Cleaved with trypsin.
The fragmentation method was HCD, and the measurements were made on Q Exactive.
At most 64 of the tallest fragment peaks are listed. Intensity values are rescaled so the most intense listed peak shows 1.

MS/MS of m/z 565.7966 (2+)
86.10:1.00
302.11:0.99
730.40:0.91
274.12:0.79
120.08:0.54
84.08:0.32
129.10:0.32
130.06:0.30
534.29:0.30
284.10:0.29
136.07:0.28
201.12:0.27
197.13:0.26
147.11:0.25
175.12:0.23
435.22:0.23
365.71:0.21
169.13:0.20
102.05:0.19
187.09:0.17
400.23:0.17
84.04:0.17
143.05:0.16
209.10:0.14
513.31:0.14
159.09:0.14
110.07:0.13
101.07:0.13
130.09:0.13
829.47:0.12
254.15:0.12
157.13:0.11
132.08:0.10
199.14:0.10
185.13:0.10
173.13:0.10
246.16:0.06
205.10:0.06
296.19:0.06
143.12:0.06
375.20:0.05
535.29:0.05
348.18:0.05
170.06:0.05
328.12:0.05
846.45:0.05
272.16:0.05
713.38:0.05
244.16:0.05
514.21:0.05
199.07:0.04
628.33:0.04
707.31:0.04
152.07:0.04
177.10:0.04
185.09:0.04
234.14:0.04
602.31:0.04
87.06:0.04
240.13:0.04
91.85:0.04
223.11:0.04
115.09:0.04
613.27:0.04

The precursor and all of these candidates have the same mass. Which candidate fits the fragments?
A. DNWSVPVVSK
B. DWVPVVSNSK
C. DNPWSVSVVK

Select B (DWVPVVSNSK).

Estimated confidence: 99%
Labelled peaks:
- y1, 147.11
- y2, 234.14
- y3, 348.18
- y4, 435.22
- y5, 534.29
- y7, 730.40
- y7²⁺, 365.71
- y8, 829.47
- b2, 302.11
- y1-H2O, 129.10
- y1-NH3, 130.09
- y7-NH3, 713.38
- b2-H2O, 284.10
- a2, 274.12
- int. VPV, 296.19
- imm(K-NH3), 84.08
- imm(N), 87.06
- imm(W), 159.09